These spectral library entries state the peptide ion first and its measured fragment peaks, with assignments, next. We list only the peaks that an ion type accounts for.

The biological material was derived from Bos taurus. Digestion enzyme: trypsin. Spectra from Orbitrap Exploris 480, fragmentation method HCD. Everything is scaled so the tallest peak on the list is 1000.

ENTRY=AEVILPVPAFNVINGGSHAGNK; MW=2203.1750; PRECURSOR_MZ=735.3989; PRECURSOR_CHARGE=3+
| m/z (Th) | int | label |
| :--- | :--- | :--- |
| 120.081 | 61 | F immonium |
| 141.102 | 72 | int. PA-CO |
| 169.097 | 165 | int. PA |
| 169.133 | 324 | int. PV-CO |
| 173.092 | 225 | a2 |
| 185.165 | 140 | int. VI-CO |
| 197.128 | 175 | int. PV |
| 201.087 | 814 | b2 |
| 211.144 | 94 | int. LP |
| 213.160 | 131 | int. VI |
| 227.175 | 61 | int. IL |
| 300.155 | 829 | b3 |
| 316.166 | 103 | int. PAF |
| 318.177 | 75 | y3 |
| 385.244 | 136 | a4 |
| 389.214 | 75 | y4 |
| 413.240 | 309 | b4 |
| 430.208 | 163 | int. PAFN |
| 526.272 | 59 | y5 |
| 529.277 | 232 | int. PAFNV |
| 642.362 | 59 | int. PAFNVI |
| 657.832 | 83 | y13 2+ |
| 727.348 | 167 | y8 |
| 732.872 | 58 | y15-H2O 2+ |
| 733.364 | 202 | y15-NH3 2+ |
| 741.876 | 1000 | y15 2+ |
| 839.936 | 152 | y17 2+ |
| 841.391 | 367 | y9 |
| 896.478 | 111 | y18 2+ |
| 937.449 | 57 | y10-NH3 |
| 954.475 | 453 | y10 |
| 1053.544 | 139 | y11 |
| 1167.587 | 199 | y12 |
| 1314.656 | 117 | y13 |
| 1385.690 | 67 | y14 |
| 1465.721 | 69 | y15-NH3 |
| 1482.745 | 402 | y15 |
Posterior probability: 0.99

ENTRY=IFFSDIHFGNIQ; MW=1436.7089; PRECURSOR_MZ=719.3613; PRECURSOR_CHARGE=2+
| m/z (Th) | int | label |
| :--- | :--- | :--- |
| 110.071 | 156 | H immonium |
| 120.081 | 1000 | F immonium |
| 130.050 | 248 | y1-NH3 |
| 147.076 | 376 | y1 |
| 233.165 | 858 | a2 |
| 260.160 | 90 | y2 |
| 261.160 | 422 | b2 |
| 431.228 | 69 | y4 |
| 456.199 | 62 | int. HFGN |
| 715.351 | 145 | y6 |
| 828.433 | 83 | y7 |
| 1030.498 | 115 | y9 |
| 1177.566 | 184 | y10 |
| 1178.563 | 224 | b10 |
Posterior probability: 0.99

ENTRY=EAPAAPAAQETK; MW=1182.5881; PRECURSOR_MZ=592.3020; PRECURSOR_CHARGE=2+
| m/z (Th) | int | label |
| :--- | :--- | :--- |
| 129.102 | 65 | y1-H2O |
| 130.086 | 22 | y1-NH3 |
| 141.102 | 264 | int. AP-CO |
| 147.113 | 48 | y1 |
| 169.097 | 509 | int. AP |
| 173.092 | 134 | a2 |
| 183.076 | 35 | b2-H2O |
| 201.087 | 57 | b2 |
| 240.134 | 370 | int. APA |
| 248.160 | 61 | y2 |
| 280.129 | 190 | b3-H2O |
| 298.139 | 30 | b3 |
| 351.166 | 165 | b4-H2O |
| 359.192 | 23 | y3-H2O |
| 368.192 | 63 | int. PAAQ |
| 369.176 | 46 | b4 |
| 372.698 | 115 | y7 2+ |
| 377.203 | 25 | y3 |
| 408.218 | 44 | y8 2+ |
| 440.214 | 29 | b5 |
| 488.234 | 24 | y4-NH3 |
| 492.261 | 211 | y10 2+ |
| 497.235 | 92 | int. PAAQE |
| 505.262 | 42 | y4 |
| 576.299 | 92 | y5 |
| 598.283 | 41 | int. PAAQET |
| 647.336 | 87 | y6 |
| 726.379 | 36 | y7-H2O |
| 744.388 | 1000 | y7 |
| 797.417 | 21 | y8-H2O |
| 815.425 | 352 | y8 |
| 886.462 | 235 | y9 |
| 983.515 | 104 | y10 |
Posterior probability: 0.99

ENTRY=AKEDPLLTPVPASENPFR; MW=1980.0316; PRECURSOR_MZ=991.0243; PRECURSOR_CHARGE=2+
| m/z (Th) | int | label |
| :--- | :--- | :--- |
| 200.139 | 85 | b2 |
| 211.144 | 66 | int. PL |
| 324.228 | 40 | int. PLL |
| 329.182 | 48 | b3 |
| 444.209 | 231 | b4 |
| 533.282 | 56 | y4 |
| 654.346 | 76 | b6 |
| 739.436 | 51 | a7 |
| 767.430 | 163 | b7 |
| 769.423 | 42 | y14 2+ |
| 850.467 | 67 | b8-H2O |
| 868.478 | 176 | b8 |
| 917.448 | 271 | y8 |
| 982.022 | 53 | parent-H2O 2+ |
| 1064.598 | 46 | b10 |
| 1113.569 | 1000 | y10 |
| 1214.617 | 579 | y11 |
| 1327.701 | 219 | y12 |
| 1440.786 | 52 | y13 |
| 1537.838 | 361 | y14 |
| 1652.865 | 56 | y15 |
| 1781.905 | 40 | y16 |
Posterior probability: 0.99